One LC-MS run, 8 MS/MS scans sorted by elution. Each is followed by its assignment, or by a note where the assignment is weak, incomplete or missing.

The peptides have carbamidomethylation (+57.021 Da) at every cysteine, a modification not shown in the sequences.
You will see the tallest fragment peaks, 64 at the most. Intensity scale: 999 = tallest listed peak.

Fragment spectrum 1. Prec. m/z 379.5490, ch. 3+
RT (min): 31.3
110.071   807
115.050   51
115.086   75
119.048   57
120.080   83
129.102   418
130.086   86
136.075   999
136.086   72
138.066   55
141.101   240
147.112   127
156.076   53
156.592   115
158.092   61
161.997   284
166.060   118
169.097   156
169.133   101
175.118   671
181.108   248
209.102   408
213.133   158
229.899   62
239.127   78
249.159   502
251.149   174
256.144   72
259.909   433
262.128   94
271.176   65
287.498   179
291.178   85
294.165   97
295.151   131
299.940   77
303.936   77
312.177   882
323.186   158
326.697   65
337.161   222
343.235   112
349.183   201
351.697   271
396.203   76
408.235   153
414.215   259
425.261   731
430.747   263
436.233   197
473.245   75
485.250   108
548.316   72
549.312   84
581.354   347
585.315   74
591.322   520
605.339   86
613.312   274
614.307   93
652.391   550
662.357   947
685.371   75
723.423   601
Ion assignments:
| m/z | ion |
|---|---|
| 136.075 | imm. Y |
| 312.177 | y2 |
| 110.071 | imm. H |
| 425.261 | y3 |
| 175.118 | y1 |
| 723.423 | y7 |
| 652.391 | y6 |
| 249.159 | a2 |
| 209.102 | int(HA) |
| 581.354 | y5 |
| 613.312 | b6 |
| 430.747 | y8 2+ |
| 414.215 | b3 |
| 181.108 | int(HA-CO) |
| 337.161 | int(HAAG) |
| 287.498 | y8 3+ |
| 251.149 | int(IH) |
| 213.133 | y3 2+ |
| 408.235 | y3-NH3 |
| 295.151 | y2-NH3 |
| 156.592 | y2 2+ |
| 485.250 | b4 |
| 294.165 | y2-H2O |
| 291.178 | y5 2+ |
| 396.203 | b3-H2O |
| 585.315 | a6 |
| 326.697 | y6 2+ |
| 158.092 | y1-NH3 |
Assignment: YIHAAGVIHR [0.99]
Molecular formula: C52H81N17O12
Bonds covered: 8 of 9
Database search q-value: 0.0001
From protein: Mitogen-activated protein kinase 12 (Mapk12, O08911)
Order not fixed by the main ion series: Y1-I2

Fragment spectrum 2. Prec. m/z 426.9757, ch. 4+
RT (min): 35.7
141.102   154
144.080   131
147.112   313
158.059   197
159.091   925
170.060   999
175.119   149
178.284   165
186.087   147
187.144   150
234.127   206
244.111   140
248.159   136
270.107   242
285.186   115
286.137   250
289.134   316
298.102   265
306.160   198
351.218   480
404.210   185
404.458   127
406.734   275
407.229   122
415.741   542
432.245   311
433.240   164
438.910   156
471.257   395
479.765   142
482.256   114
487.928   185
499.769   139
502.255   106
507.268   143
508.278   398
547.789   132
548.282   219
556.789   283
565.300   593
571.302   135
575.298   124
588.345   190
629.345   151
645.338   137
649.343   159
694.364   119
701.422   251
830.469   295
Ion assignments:
| m/z | ion |
|---|---|
| 159.091 | imm. W |
| 565.300 | y10 2+ |
| 415.741 | y7 2+ |
| 351.218 | y6 2+ |
| 508.278 | y9 2+ |
| 471.257 | y8-NH3 2+ |
| 147.112 | y1 |
| 432.245 | y4 |
| 830.469 | y7 |
| 556.789 | y10-NH3 2+ |
| 406.734 | y7-H2O 2+ |
| 701.422 | y6 |
| 286.137 | int(PST) |
| 306.160 | a2 |
| 588.345 | y5 |
| 186.087 | int(GQ) |
| 479.765 | y8 2+ |
| 499.769 | y9-NH3 2+ |
| 248.159 | y2 |
| 407.229 | y7-NH3 2+ |
Assignment: WFK[+114.0429]NGQEIRPSTK [0.99]
Molecular formula: C76H117N23O22
Bonds covered: 9 of 12
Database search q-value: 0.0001
From protein: Myosin-binding protein C, slow-type (Mybpc1, A0A571BEN1)
Order not fixed by the main ion series: W1-K3, P10-S11

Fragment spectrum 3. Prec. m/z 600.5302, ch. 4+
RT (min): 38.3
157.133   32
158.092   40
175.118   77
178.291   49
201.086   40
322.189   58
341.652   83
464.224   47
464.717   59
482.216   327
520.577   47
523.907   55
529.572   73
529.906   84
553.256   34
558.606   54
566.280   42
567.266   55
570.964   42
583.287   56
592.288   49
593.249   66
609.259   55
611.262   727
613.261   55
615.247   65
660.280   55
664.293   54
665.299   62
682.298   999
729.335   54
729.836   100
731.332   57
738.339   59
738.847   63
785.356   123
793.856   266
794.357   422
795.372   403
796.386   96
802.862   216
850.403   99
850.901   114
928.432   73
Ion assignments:
| m/z | ion |
|---|---|
| 682.298 | y5 |
| 611.262 | y4 |
| 794.357 | b13-NH3 2+ |
| 795.372 | y6 |
| 482.216 | y3 |
| 793.856 | b13-H2O 2+ |
| 802.862 | b13 2+ |
| 850.901 | b14-NH3 2+ |
| 729.836 | b12-NH3 2+ |
| 850.403 | b14-H2O 2+ |
| 341.652 | y5 2+ |
| 175.118 | y1 |
| 593.249 | y4-H2O |
| 615.247 | b5-NH3 |
| 738.847 | b12 2+ M+1 |
| 665.299 | b11-NH3 2+ |
| 738.339 | b12 2+ |
| 322.189 | y2 |
| 664.293 | y5-H2O |
| 729.335 | b12-H2O 2+ |
| 566.280 | y13 3+ |
| 158.092 | y1-NH3 |
| 201.086 | int(AE) |
Assignment: QMKEDAKGK[+114.0429]SEEELAECFR [0.45]; QMKEDAK[+114.0429]GKSEEELAECFR [0.30]; QMK[+114.0429]EDAKGKSEEELAECFR [0.15]
These differ only in where the modification sits.
From protein: Troponin C, skeletal muscle (Tnnc2, P20801)

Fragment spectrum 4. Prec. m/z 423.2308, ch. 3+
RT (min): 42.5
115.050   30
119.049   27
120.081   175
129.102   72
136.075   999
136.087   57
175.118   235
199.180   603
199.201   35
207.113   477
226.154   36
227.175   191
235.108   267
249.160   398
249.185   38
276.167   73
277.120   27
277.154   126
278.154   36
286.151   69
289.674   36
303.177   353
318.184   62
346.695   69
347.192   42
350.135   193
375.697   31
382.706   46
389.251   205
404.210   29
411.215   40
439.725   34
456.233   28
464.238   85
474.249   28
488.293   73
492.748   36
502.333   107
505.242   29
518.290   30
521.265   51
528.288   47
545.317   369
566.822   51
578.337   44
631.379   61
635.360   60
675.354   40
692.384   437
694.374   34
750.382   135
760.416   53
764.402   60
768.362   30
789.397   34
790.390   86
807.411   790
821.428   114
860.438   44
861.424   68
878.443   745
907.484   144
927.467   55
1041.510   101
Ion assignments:
| m/z | ion |
|---|---|
| 136.075 | imm. Y |
| 807.411 | y5 |
| 878.443 | y6 |
| 199.180 | a2 |
| 207.113 | int(YA-CO) |
| 692.384 | y4 |
| 249.160 | int(LY-CO) |
| 545.317 | y3 |
| 303.177 | y2 |
| 235.108 | int(YA) |
| 175.118 | y1 |
| 350.135 | int(YAD) |
| 227.175 | b2 |
| 120.081 | imm. F |
| 277.154 | int(LY) |
| 1041.510 | y7 |
| 790.390 | y5-NH3 |
| 346.695 | y4 2+ |
| 286.151 | y2-NH3 |
| 861.424 | y6-NH3 |
| 521.265 | y7 2+ |
| 528.288 | y3-NH3 |
| 860.438 | y6-H2O |
| 675.354 | y4-NH3 |
| 789.397 | y5-H2O |
| 439.725 | y6 2+ |
| 505.242 | int(DFK[+114.0429]) |
| 404.210 | y5 2+ |
| 474.249 | b7-H2O 2+ |
Assignment: ILYADFK[+114.0429]QR [0.99]
Molecular formula: C58H90N16O16
Bonds covered: 7 of 8
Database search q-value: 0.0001
Order not fixed by the main ion series: none
Probable second peptide in the scan: HPKFEEILTR, 3+, precursor 423.90. Ions: y2 276.167, y3 389.251, y4 502.333, y5 631.379, y6 760.416, b6 768.362, y7 907.484

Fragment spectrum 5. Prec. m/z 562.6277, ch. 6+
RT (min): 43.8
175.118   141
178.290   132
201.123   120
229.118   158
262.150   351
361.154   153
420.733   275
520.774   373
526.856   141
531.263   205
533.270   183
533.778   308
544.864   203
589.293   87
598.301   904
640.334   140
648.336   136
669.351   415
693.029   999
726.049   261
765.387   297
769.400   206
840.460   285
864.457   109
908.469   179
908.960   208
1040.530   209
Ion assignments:
| m/z | ion |
|---|---|
| 693.029 | y18 3+ |
| 598.301 | b10 2+ |
| 669.351 | y17 3+ |
| 520.774 | y10 2+ |
| 262.150 | y2 |
| 533.778 | b9 2+ |
| 840.460 | b7 |
| 420.733 | b7 2+ |
| 726.049 | y19 3+ |
| 1040.530 | y10 |
| 533.270 | y5 |
| 229.118 | int(EV) |
| 175.118 | y1 |
| 640.334 | y16 3+ |
| 201.123 | int(VT) |
| 589.293 | b10-H2O 2+ |
Assignment: KRPEVTEPEEVASEEK[+114.0429]LHKPPVDVGVDSR [0.60]; KRPEVTEPEEVASEEKLHK[+114.0429]PPVDVGVDSR [0.30]
These differ only in where the modification sits.
From protein: Monocarboxylate transporter 4 (Slc16a3, P57787)

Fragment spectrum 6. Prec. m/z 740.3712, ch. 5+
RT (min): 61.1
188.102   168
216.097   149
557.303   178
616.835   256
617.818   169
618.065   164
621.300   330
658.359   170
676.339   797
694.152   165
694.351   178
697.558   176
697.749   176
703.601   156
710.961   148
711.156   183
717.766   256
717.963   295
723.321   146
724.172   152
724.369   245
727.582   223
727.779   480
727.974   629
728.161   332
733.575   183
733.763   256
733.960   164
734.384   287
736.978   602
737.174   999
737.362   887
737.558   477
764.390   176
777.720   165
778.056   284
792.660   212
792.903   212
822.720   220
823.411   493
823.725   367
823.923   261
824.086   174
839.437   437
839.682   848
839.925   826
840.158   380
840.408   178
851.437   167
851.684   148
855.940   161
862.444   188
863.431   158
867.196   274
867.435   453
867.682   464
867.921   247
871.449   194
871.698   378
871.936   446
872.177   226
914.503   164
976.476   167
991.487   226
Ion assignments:
| m/z | ion |
|---|---|
| 823.411 | y21 3+ |
| 621.300 | y5 |
| 734.384 | y6 |
| 778.056 | y20 3+ M+1 |
| 616.835 | y10 2+ |
| 991.487 | y8 |
| 822.720 | b22 3+ |
| 862.444 | y7 |
| 557.303 | y5-CH4SO |
| 188.102 | a2 |
| 777.720 | y20 3+ |
| 216.097 | b2 |
Assignment: NTQGMLKDTQLHLDDALRGQDDLKEQLAM[+15.9949]VER [0.90]
Molecular formula: C153H257N47O55S2
Bonds covered: 8 of 31
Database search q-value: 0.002
From protein: Myosin-4 (Myh4, Q5SX39)
Order not fixed by the main ion series: N1-T2, Q3-L11, L13-D22, L23-K24, A28-R32

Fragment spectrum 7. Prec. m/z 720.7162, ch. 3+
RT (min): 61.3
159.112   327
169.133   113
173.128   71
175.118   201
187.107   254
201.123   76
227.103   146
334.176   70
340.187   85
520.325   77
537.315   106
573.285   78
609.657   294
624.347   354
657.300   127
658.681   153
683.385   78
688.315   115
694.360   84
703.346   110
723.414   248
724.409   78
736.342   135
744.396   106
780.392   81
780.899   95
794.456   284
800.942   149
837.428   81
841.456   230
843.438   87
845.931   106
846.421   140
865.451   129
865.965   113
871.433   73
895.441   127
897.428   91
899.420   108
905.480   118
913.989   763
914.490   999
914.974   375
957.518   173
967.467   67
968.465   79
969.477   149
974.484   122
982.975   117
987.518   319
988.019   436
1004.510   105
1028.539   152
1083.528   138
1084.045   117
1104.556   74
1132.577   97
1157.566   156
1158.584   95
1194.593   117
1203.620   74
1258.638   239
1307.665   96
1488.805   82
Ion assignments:
| m/z | ion |
|---|---|
| 914.490 | y16 2+ M+1 |
| 913.989 | y16 2+ |
| 988.019 | y17 2+ M+1 |
| 624.347 | y5 |
| 159.112 | a2 |
| 987.518 | y17 2+ |
| 609.657 | y16 3+ |
| 794.456 | y7 |
| 187.107 | b2 |
| 723.414 | y6 |
| 1258.638 | y11 |
| 175.118 | y1 |
| 957.518 | y8 |
| 658.681 | y17 3+ |
| 1028.539 | y9 |
| 800.942 | y14 2+ |
| 865.451 | y15 2+ |
| 905.480 | y16-NH3 2+ |
| 537.315 | y4 |
| 744.396 | y13 2+ |
| 1132.577 | b10 |
| 340.187 | int(PEL) |
| 1203.620 | b11 |
| 334.176 | b3 |
Assignment: SVFPELTKTEAYAVSSFKR [0.99]
Molecular formula: C99H154N24O30
Bonds covered: 13 of 18
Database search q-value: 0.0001
From protein: Titin (Ttn, A2ASS6)
Order not fixed by the main ion series: S1-V2, T7-K8, T9-E10, S16-K18

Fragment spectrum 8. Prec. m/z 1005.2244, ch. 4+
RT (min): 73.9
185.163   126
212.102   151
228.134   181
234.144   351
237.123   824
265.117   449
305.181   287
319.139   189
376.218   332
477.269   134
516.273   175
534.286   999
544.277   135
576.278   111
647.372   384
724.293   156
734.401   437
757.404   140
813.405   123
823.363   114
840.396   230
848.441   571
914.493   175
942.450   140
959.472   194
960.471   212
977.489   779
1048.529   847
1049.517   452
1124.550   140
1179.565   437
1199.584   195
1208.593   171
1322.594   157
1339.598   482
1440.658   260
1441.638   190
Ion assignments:
| m/z | ion |
|---|---|
| 534.286 | y6 |
| 1048.529 | y11 |
| 237.123 | a2 |
| 977.489 | y10 |
| 848.441 | y9 |
| 1339.598 | y13 |
| 265.117 | b2 |
| 1179.565 | y12 |
| 734.401 | y8 |
| 647.372 | y7 |
| 234.144 | y2 |
| 376.218 | y4 |
| 305.181 | y3 |
| 1440.658 | y14 |
| 840.396 | b7 |
| 960.471 | y10-NH3 |
| 1199.584 | b22-NH3 2+ |
| 959.472 | y10-H2O |
| 228.134 | int(IN) |
| 516.273 | y6-H2O |
| 724.293 | b6-NH3 |
| 477.269 | y5 |
| 823.363 | b7-NH3 |
Assignment: TYFTNNVATLVFNKVSINDSGEYTCMAENSIGTAASK [0.90]
Molecular formula: C173H269N45O61S2
Bonds covered: 15 of 36
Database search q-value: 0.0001
From protein: Titin (Ttn, A2ASS6)
Order not fixed by the main ion series: T1-Y2, F3-V7, A8-Y23, S36-K37

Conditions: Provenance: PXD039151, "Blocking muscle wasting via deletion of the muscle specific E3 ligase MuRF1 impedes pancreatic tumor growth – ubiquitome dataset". Taxon: Mus musculus. Sample details: material: tibialis anterior muscle (pooled); extract: diGly (K-ε-GG) ubiquitin remnant peptide enrichment. Digestion was done with trypsin. Note that the data were acquired on Orbitrap Fusion Lumos with HCD fragmentation.